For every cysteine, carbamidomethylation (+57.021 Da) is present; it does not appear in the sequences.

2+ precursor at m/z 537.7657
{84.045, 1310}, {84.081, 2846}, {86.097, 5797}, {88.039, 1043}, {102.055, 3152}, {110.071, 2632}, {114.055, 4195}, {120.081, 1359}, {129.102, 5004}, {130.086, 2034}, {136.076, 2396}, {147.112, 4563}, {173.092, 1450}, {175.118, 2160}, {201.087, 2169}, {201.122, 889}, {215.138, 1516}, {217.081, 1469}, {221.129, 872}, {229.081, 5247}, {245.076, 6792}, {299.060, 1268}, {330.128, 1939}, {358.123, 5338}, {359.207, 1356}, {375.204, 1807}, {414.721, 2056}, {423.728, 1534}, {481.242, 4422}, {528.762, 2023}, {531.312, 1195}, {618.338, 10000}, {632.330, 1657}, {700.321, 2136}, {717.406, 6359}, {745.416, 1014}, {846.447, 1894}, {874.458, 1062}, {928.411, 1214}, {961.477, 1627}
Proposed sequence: [Acetyl]-ADEVSRPMK
Chance of being right: 99%
Other candidates: -
PTMs: acetylation on the N-terminus
Formula: C44H75N13O16S
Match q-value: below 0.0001
Precursor neutral mass: 1073.517 Da
Assignments: 618.338 y(5), 245.076 internal DE, 717.406 y(6), 358.123 b(3), 229.081 b(2), 129.102 y(1)-H2O, 147.112 y(1), 481.242 y(8)^2+, 114.055 b(1), 102.055 imm E, 84.081 imm K-NH3, 201.087 a(2), 700.321 b(6), 414.721 y(7)-H2O^2+, 130.086 y(1)-NH3, 528.762 precursor-H2O^2+, 330.128 a(3), 846.447 y(7), 375.204 y(3), 961.477 y(8), 423.728 y(7)^2+, 217.081 internal DE-CO, 359.207 y(6)^2+, 84.045 imm E-H2O, 928.411 b(8), 531.312 y(4), 88.039 imm D

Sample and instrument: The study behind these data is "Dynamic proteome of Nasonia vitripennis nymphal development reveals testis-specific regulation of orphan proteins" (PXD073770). Species sampled: Nasonia vitripennis. Protein digestion was performed with trypsin. These spectra were measured on Q Exactive HF.